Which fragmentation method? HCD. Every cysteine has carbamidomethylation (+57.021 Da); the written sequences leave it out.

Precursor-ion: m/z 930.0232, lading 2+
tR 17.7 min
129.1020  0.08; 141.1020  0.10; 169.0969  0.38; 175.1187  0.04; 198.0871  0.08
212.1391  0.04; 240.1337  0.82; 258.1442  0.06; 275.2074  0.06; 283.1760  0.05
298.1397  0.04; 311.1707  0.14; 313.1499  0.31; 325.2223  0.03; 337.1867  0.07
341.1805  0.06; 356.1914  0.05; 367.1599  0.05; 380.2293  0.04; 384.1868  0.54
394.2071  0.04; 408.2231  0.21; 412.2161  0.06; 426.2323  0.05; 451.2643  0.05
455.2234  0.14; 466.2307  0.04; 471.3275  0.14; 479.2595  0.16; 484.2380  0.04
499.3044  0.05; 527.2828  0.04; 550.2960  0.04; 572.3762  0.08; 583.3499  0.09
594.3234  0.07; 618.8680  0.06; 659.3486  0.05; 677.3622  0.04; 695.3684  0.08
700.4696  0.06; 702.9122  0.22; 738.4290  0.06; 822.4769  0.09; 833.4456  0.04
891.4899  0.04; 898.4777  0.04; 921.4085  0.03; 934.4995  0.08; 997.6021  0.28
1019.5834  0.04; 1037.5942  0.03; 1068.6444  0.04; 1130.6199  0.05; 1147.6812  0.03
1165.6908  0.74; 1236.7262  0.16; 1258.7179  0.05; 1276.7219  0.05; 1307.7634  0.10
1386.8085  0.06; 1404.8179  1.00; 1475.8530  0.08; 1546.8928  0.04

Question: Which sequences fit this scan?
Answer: (+43.01)-TAPAAPAAPAPAEKTPVKK
P(correct): 0.99

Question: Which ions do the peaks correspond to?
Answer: 129.10: y1-H2O+, 141.10: int(AP-CO), 169.10: int(AP), 198.09: b2-H2O+, 240.13: int(APA), 258.14: int(EK), 275.21: y2+, 298.14: int(PAE), 311.17: int(APAA), 313.15: b3+, 325.22: int(PVK), 337.19: int(PAAP), 356.19: a4+, 384.19: b4+, 408.22: int(PAAPA), 426.23: int(PAEK), 455.22: b5+, 466.23: int(PAPAE), 471.33: y4+, 479.26: int(PAAPAA), 499.30: y9++, 527.28: int(PAEKT), 572.38: y5+, 583.35: y11++, 594.32: int(PAPAEK), 618.87: y12++, 700.47: y6+, 702.91: y14++, 738.43: y15++, 822.48: y17++, 997.60: y9+, 1068.64: y10+, 1147.68: y11-H2O+, 1165.69: y11+, 1236.73: y12+, 1307.76: y13+, 1386.81: y14-H2O+, 1404.82: y14+, 1475.85: y15+, 1546.89: y16+

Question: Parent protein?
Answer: Histone H1.4 (H1-4, P10412), residues 4 to 22.